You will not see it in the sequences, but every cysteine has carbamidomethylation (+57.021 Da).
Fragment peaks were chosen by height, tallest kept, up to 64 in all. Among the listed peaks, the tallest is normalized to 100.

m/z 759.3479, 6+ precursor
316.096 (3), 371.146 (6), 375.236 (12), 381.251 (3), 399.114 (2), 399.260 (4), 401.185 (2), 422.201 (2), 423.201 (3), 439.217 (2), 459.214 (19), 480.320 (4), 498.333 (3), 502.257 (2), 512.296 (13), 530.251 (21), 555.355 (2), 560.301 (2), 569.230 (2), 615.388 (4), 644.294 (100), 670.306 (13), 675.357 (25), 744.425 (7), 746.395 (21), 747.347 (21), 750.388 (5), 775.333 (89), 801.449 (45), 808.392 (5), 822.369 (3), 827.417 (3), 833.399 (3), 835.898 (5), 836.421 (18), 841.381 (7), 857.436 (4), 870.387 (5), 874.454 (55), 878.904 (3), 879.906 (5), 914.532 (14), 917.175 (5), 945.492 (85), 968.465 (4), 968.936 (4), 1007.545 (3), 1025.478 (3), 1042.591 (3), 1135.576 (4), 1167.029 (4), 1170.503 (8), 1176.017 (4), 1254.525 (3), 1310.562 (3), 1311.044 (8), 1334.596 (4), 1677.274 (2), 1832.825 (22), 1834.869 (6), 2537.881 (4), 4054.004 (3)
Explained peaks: 375.236 (y3 +ISR), 512.296 (y4 +H), 675.357 (y5 +Y), 746.395 (y6 +A), 874.454 (y7 +Q), 945.492 (y8 +A), 459.214 (b4), 530.251 (b5 +A), 644.294 (b6 +N), 775.333 (b7 +M), 1334.596 (b12), 822.369 (b15^2 +HDG), 878.904 (b16^2 +L), 857.436 (y7-NH3), 502.257 (a5), 423.201 (int(IHDG))
Ranked matches:
#1 RMGNANMIDSMIHDGLWDAFNDYHMGITADNVAQAYHISR [strong, 90%]
Modifications: none | Chemical formula: C195H292N58O61S4 | Precursor error: +0.5 ppm | Neutral mass: 4550.044 Da

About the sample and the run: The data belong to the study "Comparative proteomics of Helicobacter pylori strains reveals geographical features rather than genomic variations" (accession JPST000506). The sample: organism: Helicobacter pylori. Proteolytic enzyme: trypsin.